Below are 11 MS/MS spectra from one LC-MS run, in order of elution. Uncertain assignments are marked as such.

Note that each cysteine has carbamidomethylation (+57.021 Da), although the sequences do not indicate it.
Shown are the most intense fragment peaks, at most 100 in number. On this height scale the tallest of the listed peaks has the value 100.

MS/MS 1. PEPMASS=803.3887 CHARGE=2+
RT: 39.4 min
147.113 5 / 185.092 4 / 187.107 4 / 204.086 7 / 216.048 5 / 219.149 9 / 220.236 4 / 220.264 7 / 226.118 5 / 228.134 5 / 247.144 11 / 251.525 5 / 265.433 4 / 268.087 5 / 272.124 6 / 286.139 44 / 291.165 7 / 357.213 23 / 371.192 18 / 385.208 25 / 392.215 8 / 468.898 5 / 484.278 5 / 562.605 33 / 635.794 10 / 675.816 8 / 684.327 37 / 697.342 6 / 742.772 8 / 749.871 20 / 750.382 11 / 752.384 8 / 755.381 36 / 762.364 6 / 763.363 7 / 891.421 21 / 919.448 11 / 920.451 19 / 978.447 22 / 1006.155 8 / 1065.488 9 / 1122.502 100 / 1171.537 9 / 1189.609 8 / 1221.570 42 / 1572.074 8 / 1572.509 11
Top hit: IGDVVGSSGAN(deam)QQTSGK, probability 35%; or IGDVVGSSGANQQ(deam)TSGK, probability 30%; or IGDVVGSSGANQ(deam)QTSGK, probability 30%
Protein's organism: Homo sapiens
Measured neutral mass: 1604.763 Da
Fragment matches (first sequence): y1 (147.11) | y3 (291.17) | y4 (392.22) | y7 (763.36) | y9 (891.42) | y10 (978.45) | y11 (1065.49) | y12 (1122.50) | y13 (1221.57) | b3 (286.14) | b4 (385.21) | b5 (484.28) | y2-NH3 (187.11) | b8-H2O (697.34) | a4 (357.21) | internal-GDV (272.12) | internal-GDVV (371.19)

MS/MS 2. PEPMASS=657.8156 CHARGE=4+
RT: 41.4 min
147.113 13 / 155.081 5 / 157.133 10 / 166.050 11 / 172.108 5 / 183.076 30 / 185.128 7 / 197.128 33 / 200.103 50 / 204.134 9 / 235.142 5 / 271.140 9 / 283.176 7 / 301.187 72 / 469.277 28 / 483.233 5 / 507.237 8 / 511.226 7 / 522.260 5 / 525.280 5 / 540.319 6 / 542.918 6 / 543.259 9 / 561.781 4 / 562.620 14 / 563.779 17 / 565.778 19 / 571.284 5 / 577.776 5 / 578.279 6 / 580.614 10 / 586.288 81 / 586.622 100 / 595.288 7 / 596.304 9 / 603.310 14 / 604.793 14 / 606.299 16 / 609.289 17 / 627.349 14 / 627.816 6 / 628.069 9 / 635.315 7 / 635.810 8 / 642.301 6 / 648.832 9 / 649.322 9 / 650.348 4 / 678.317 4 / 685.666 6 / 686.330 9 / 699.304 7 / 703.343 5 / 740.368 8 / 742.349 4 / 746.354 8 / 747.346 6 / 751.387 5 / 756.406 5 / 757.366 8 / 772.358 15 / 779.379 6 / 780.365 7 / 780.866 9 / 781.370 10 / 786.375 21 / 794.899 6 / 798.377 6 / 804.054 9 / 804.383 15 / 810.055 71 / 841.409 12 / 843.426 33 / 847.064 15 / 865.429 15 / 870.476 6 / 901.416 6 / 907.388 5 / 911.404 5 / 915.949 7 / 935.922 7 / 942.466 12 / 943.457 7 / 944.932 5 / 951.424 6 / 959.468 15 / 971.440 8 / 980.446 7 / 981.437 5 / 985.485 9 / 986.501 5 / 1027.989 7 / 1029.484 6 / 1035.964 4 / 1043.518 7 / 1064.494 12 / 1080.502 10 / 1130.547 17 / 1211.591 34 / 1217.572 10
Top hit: AQASGSAHSTPNLGHPEDSGVSAPAPGK via the M+1 peak, probability 90%
Theoretical neutral mass: 2626.2372 Da
Protein's organism: Homo sapiens
Measured neutral mass: 2627.233 Da (M+1 peak)
Fragment matches: y1 (147.11) | y2 (204.13) | y3 (301.19) | y5 (469.28) | y5++ (235.14) | y6 (540.32) | y7 (627.35) | y10 (870.48) | y13 (1211.59) | y13++ (606.30) | y15++ (703.34) | y18++ (865.43) | y19++ (915.95) | y20++ (959.47) | y21++ (1027.99) | y21+++ (685.67) | y25+++ (786.38) | y26+++ (810.06) | b2 (200.10) | b3 (271.14) | b16++ (757.37) | b20++ (951.42) | y3-H2O (283.18) | b2-NH3 (183.08) | b22-NH3++ (1035.96) | a2 (172.11)

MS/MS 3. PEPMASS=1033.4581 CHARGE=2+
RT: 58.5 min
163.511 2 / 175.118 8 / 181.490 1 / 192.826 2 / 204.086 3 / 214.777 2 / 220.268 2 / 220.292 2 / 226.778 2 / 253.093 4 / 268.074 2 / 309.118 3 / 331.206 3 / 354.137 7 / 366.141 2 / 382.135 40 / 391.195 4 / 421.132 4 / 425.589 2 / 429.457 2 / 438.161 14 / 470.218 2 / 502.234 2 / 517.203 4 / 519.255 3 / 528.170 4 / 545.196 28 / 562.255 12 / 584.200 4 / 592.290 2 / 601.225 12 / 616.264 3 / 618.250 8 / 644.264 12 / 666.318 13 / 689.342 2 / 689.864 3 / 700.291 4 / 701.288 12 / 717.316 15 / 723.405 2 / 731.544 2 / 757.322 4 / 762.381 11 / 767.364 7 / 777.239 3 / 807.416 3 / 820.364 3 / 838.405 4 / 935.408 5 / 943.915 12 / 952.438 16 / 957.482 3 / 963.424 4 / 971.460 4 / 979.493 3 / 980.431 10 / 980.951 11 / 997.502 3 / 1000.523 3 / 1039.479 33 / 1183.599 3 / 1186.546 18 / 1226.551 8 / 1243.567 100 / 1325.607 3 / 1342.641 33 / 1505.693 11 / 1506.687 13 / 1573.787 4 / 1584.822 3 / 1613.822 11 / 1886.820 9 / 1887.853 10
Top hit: (ac)-M(ox)AGNEYVGFSNATFQSER, probability 90%
Theoretical neutral mass: 2064.8847 Da
Mass error: +8.2 ppm
Protein's organism: Homo sapiens
Measured neutral mass: 2064.902 Da
Fragment matches: y1 (175.12) | y3 (391.20) | y4 (519.26) | y5 (666.32) | y6 (767.36) | y7 (838.41) | y8 (952.44) | y9 (1039.48) | y10 (1186.55) | y11 (1243.57) | y12 (1342.64) | y13 (1505.69) | y8-NH3 (935.41) | y11-NH3 (1226.55) | y12-NH3 (1325.61) | b9-CH4SO (963.42) | y13 iso1 (1506.69)

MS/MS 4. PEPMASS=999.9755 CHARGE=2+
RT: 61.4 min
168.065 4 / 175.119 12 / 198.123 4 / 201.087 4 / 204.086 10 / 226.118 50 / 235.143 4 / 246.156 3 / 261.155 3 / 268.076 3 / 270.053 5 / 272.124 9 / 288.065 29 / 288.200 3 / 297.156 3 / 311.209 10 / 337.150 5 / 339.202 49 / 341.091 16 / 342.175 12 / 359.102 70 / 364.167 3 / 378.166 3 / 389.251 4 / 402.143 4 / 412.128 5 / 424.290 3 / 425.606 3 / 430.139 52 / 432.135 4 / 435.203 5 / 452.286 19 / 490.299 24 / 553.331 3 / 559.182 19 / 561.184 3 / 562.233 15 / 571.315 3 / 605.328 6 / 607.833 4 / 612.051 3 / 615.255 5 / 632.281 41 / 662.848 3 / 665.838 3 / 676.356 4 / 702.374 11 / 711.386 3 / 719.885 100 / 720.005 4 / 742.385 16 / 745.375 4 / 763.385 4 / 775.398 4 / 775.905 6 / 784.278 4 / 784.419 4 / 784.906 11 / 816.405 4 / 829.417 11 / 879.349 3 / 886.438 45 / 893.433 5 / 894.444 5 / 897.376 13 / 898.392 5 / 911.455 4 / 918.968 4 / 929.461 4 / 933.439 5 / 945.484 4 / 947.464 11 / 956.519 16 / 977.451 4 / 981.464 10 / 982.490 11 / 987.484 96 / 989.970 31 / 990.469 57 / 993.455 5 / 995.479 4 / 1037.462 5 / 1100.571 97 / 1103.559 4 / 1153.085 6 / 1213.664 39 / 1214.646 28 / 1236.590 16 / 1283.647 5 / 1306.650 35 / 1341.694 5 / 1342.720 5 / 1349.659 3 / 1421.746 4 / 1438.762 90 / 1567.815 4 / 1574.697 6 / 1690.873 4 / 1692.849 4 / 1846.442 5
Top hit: CQ(deam)AAEPQIITGSHDTTIR, probability 80%; or CQAAEPQIITGSHDTTIR via the M+1 peak, probability 10%
Protein's organism: Homo sapiens
Measured neutral mass: 1997.936 Da
Fragment matches (first sequence): y1 (175.12) | y2 (288.20) | y3 (389.25) | y4 (490.30) | y5 (605.33) | y6 (742.39) | y7 (829.42) | y8 (886.44) | y9 (987.48) | y10 (1100.57) | y11 (1213.66) | y12 (1341.69) | y13 (1438.76) | y13++ (719.89) | y14 (1567.82) | y14++ (784.42) | y12-NH3++ (662.85) | y13-NH3 (1421.75) | y13-NH3++ (711.39) | y14-H2O++ (775.40) | y14-NH3++ (775.91) | y16-NH3 (1692.85) | y17-NH3++ (911.46) | internal-PQ-CO (198.12) | internal-Q(deam)A (201.09) | internal-PQ (226.12) | internal-Q(deam)AA (272.12) | internal-PQI (339.20) | internal-PQII (452.29)

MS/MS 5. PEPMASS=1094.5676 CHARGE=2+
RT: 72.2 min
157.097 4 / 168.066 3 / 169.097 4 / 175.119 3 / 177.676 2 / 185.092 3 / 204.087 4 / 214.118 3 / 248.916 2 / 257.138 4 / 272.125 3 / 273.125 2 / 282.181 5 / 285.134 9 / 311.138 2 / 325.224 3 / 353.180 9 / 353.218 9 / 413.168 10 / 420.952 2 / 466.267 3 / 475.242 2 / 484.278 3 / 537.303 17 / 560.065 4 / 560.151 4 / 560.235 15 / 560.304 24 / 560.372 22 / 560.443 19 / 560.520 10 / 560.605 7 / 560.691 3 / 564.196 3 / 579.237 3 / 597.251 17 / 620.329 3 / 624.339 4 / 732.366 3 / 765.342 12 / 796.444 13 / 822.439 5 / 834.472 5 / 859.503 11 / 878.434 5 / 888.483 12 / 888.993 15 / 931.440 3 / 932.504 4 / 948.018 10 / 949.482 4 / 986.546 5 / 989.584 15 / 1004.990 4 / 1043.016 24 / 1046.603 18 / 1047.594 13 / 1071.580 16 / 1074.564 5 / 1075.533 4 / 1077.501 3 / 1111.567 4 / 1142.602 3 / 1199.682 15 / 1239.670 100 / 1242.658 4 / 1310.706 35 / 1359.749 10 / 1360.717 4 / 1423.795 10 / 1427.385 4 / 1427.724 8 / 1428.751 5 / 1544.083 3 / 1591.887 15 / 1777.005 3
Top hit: (pyro)-QDVSPSPALAPAPDSVEQLRK, probability 90%
Theoretical neutral mass: 2187.1172 Da
Mass error: +1.6 ppm
Protein's organism: Homo sapiens
Measured neutral mass: 2187.121 Da
Fragment matches: y7 (859.50) | y9 (1071.58) | y10 (1142.60) | y11 (1239.67) | y11++ (620.33) | y12 (1310.71) | y13 (1423.80) | y15 (1591.89) | y15++ (796.44) | y17++ (888.48) | b4 (413.17) | b6 (597.25) | b8 (765.34) | b9 (878.43) | b6-H2O (579.24) | b10-H2O (931.44) | internal-SPS (272.13) | internal-PAL (282.18) | internal-PSPA (353.18) | internal-PALA (353.22) | internal-PSPAL (466.27) | internal-PSPALA (537.30)

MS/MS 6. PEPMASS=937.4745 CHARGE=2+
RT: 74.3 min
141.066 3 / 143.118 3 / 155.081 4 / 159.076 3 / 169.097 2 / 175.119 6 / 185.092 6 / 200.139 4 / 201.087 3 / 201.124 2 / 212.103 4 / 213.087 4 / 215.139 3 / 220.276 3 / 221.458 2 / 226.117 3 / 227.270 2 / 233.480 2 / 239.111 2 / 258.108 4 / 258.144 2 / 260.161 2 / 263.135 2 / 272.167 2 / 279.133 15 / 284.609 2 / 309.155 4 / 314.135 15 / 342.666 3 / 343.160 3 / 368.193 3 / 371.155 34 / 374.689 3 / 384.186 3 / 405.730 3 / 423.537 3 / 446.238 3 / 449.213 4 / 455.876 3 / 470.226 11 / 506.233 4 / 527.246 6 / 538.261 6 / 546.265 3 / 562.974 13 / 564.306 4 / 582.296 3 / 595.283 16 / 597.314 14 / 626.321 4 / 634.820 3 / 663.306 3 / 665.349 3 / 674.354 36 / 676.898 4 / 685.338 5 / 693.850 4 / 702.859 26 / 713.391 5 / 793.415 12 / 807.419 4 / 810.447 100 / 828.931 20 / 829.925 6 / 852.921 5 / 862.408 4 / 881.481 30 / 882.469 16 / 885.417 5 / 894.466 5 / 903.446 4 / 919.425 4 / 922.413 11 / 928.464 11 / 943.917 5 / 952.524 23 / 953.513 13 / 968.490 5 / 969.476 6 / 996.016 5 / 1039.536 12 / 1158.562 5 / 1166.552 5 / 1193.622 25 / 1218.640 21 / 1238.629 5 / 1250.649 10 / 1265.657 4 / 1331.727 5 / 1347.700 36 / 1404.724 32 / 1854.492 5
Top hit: (carb)-AAQGVGPGPGSAAPPGLEAAR, probability 90%
Theoretical neutral mass: 1872.9442 Da
Mass error: -5.2 ppm
Measured neutral mass: 1872.934 Da
Fragment matches: y1 (175.12) | y4 (446.24) | y7 (713.39) | y8 (810.45) | y9 (881.48) | y10 (952.52) | y11 (1039.54) | y13 (1193.62) | y13++ (597.31) | y14 (1250.65) | y15 (1347.70) | y15++ (674.35) | y16 (1404.72) | y16++ (702.86) | y8-NH3 (793.42) | y15-H2O++ (665.35) | y16-H2O++ (693.85) | prec-H2O++ (928.46) | internal-SA-H2O (141.07) | internal-GP (155.08) | internal-SA (159.08) | internal-AP (169.10) | internal-EA (201.09) | internal-GPG (212.10) | internal-GPGP (309.16) | internal-PGSAA (384.19)

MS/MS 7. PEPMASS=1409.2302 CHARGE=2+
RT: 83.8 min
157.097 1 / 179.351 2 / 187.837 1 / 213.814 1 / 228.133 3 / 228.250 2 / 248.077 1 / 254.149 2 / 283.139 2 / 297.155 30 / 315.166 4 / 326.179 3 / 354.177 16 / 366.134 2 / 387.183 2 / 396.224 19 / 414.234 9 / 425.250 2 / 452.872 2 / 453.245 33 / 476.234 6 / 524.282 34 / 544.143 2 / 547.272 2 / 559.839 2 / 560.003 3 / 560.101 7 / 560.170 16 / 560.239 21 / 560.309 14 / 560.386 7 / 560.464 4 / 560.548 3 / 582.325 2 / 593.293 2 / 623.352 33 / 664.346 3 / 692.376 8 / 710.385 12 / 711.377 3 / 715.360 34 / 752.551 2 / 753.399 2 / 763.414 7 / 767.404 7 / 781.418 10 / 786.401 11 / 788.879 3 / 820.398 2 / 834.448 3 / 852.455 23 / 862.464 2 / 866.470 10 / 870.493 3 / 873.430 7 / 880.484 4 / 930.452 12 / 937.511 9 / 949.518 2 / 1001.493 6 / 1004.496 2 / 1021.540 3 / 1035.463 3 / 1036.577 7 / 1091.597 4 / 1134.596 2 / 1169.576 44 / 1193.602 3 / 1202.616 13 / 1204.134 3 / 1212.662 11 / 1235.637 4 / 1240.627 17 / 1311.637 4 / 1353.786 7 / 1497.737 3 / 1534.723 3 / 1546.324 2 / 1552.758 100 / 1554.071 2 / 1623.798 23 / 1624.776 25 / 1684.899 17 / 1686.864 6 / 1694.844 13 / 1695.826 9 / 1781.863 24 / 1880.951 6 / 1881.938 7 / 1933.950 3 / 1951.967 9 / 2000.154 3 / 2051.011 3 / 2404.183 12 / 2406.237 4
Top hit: (carb)-LASVPAGGAVAVSAAPGSAAPAAGSAPAAAEEK, probability 90%
Theoretical neutral mass: 2816.4305 Da
Mass error: +5.5 ppm
Protein's organism: Homo sapiens
Measured neutral mass: 2816.446 Da
Fragment matches: y4 (476.23) | y5 (547.27) | y7 (715.36) | y8 (786.40) | y9 (873.43) | y10 (930.45) | y11 (1001.49) | y13 (1169.58) | y14 (1240.63) | y18 (1552.76) | y19 (1623.80) | y20 (1694.84) | y21 (1781.86) | y22 (1880.95) | y23 (1951.97) | y29 (2404.18) | y29++ (1202.62) | b1 (157.10) | b2 (228.13) | b3 (315.17) | b4 (414.23) | b6 (582.33) | b9 (767.40) | b10 (866.47) | b11 (937.51) | b12 (1036.58) | y3-H2O (387.18) | y23-H2O (1933.95) | y29-H2O++ (1193.60) | b3-H2O (297.16) | b4-H2O (396.22) | internal-PAGG (283.14) | internal-PAGGA (354.18) | internal-PAGGAV (453.25)

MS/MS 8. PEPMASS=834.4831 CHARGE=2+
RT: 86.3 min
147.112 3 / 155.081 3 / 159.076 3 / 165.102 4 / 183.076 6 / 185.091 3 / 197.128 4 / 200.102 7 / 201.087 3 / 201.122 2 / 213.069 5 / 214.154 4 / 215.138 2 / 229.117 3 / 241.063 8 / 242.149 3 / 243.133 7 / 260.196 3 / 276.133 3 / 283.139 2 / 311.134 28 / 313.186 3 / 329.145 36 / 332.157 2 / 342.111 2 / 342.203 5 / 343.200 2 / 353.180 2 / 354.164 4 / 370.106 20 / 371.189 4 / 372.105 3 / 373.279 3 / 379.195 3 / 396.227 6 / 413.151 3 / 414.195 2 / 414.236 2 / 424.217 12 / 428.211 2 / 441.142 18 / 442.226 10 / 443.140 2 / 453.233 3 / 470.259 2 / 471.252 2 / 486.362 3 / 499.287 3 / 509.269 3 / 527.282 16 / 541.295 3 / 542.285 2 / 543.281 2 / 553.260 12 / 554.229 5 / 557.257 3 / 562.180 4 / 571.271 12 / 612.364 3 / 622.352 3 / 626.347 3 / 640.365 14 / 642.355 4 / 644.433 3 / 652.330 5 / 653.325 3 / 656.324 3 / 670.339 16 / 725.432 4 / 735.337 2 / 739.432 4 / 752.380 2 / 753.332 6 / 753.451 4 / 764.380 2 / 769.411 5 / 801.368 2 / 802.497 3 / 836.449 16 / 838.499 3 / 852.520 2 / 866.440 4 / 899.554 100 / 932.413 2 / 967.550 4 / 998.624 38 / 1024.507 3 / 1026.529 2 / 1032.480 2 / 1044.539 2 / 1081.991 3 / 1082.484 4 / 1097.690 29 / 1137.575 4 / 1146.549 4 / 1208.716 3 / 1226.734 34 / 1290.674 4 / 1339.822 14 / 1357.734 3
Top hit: Q(deam)AQIEVVPSASALIIK, probability 95%
Theoretical neutral mass: 1666.9505 Da
Mass error: +0.7 ppm
Protein's organism: Homo sapiens
Measured neutral mass: 1666.952 Da
Fragment matches: y1 (147.11) | y2 (260.20) | y3 (373.28) | y4 (486.36) | y6 (644.43) | y8 (802.50) | y9 (899.55) | y10 (998.62) | y11 (1097.69) | y12 (1226.73) | y13 (1339.82) | b2 (201.09) | b3 (329.15) | b4 (442.23) | b5 (571.27) | b6 (670.34) | b7 (769.41) | y12-H2O (1208.72) | y14-H2O++ (725.43) | b2-H2O (183.08) | b3-H2O (311.13) | b4-H2O (424.22) | b5-H2O (553.26) | b6-H2O (652.33) | b7-NH3 (752.38) | a4 (414.24) | internal-SA (159.08) | internal-PS (185.09) | internal-VP (197.13) | internal-AQ (200.10) | internal-EV-CO (201.12) | internal-QI-CO (214.15) | internal-IE-CO (215.14) | internal-EV (229.12) | internal-QI (242.15) | internal-IE (243.13) | internal-AQI (313.19) | internal-IEV (342.20) | internal-QIE-H2O (353.18) | internal-QIE (371.19) | internal-PSASA (414.20) | internal-QIEV (470.26) | internal-PSASAL (527.28)

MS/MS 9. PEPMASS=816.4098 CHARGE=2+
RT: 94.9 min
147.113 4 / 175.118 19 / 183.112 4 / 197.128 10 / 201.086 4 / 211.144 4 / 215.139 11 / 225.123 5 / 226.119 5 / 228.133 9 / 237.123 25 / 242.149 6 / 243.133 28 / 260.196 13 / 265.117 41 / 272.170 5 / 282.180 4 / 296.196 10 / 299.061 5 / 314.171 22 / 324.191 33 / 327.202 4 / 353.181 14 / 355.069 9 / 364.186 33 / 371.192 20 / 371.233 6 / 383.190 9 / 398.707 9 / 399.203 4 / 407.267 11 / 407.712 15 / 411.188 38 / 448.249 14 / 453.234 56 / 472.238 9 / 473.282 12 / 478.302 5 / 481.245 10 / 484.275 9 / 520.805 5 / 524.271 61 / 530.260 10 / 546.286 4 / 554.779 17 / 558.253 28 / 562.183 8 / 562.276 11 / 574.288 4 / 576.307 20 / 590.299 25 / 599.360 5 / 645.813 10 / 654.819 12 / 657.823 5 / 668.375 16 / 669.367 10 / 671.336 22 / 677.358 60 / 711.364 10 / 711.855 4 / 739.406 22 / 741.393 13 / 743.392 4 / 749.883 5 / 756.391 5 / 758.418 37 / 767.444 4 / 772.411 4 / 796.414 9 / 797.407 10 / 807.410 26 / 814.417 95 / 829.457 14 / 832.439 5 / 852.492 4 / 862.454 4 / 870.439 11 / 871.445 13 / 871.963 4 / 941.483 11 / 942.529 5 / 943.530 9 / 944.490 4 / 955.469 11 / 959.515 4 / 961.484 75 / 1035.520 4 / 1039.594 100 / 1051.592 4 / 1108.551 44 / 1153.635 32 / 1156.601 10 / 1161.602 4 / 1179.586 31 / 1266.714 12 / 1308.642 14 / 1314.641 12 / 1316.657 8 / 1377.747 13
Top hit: (pyro)-QVLEAFFHTQSSVR, probability 99%
Theoretical neutral mass: 1630.8104 Da
Mass error: -3.3 ppm
Protein's organism: Homo sapiens
Measured neutral mass: 1630.805 Da
Fragment matches: y1 (175.12) | y4 (448.25) | y5 (576.31) | y6 (677.36) | y7 (814.42) | y7++ (407.71) | y8 (961.48) | y8++ (481.25) | y9 (1108.55) | y9++ (554.78) | y10 (1179.59) | y10++ (590.30) | y11 (1308.64) | y11++ (654.82) | y12++ (711.36) | b3 (324.19) | b4 (453.23) | b5 (524.27) | b6 (671.34) | b8 (955.47) | y7-H2O (796.41) | y7-H2O++ (398.71) | y7-NH3++ (399.20) | y8-H2O++ (472.24) | y11-H2O++ (645.81) | a2 (183.11) | a3 (296.20) | prec-H2O++ (807.41) | internal-EA (201.09) | internal-LE-CO (215.14) | internal-LE-H2O (225.12) | internal-LE (243.13) | internal-LEA (314.17)

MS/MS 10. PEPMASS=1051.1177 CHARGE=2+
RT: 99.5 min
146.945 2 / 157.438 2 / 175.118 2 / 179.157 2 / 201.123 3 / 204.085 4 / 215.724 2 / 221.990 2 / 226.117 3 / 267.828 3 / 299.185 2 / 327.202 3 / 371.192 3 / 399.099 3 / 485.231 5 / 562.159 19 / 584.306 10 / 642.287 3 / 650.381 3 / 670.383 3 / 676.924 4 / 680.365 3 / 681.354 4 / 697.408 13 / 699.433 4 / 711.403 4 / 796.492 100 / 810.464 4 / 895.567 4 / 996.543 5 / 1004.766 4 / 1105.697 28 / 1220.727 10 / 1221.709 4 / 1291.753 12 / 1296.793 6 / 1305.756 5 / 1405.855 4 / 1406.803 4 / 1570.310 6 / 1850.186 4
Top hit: LVNQ(deam)QLLADPLVPPQLTIK, probability 50%; or LVNQQ(deam)LLADPLVPPQLTIK, probability 35%
Protein's organism: Homo sapiens
Measured neutral mass: 2100.221 Da
Fragment matches (first sequence): y6 (699.43) | y7 (796.49) | y8 (895.57) | y10 (1105.70) | y11 (1220.73) | y12 (1291.75) | b3 (327.20) | b5 (584.31) | b7 (810.46) | b9 (996.54) | b12 (1305.76) | b6-NH3 (680.37) | internal-PQ (226.12) | internal-Q(deam)QL (371.19)

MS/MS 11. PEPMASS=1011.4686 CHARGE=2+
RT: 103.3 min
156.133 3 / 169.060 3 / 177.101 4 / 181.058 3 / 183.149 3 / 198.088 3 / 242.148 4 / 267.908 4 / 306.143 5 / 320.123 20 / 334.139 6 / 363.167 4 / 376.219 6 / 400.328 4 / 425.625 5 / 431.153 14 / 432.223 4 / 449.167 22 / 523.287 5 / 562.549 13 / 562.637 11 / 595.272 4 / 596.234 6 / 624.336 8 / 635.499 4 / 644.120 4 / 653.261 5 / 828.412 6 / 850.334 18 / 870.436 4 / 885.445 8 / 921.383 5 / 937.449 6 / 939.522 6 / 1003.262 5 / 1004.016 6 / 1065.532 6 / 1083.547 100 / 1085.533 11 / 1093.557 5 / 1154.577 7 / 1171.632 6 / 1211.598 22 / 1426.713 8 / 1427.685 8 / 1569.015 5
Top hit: (carb)-SGFNFGGTGAPTGGFTFGTAK, probability 99%
Theoretical neutral mass: 2020.9279 Da
Mass error: -2.6 ppm
Protein's organism: Homo sapiens
Measured neutral mass: 2020.923 Da
Fragment matches: y4 (376.22) | y5 (523.29) | y6 (624.34) | y8 (828.41) | y9 (885.45) | y11 (1083.55) | y12 (1154.58) | y13 (1211.60) | y16 (1426.71) | b6 (653.26) | y11-H2O (1065.53) | y20-H2O++ (937.45) | b9-H2O (850.33) | b10-H2O (921.38) | internal-GFT (306.14) | internal-FGGT (363.17)

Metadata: The sample derives from Homo sapiens. Experimental condition: strain: NB4; material: cells; medium: RPMI-1640; method: label-free nanoLC-MS/MS, Q Exactive, Top10 HCD. The digestion used trypsin. Acquired with HCD fragmentation.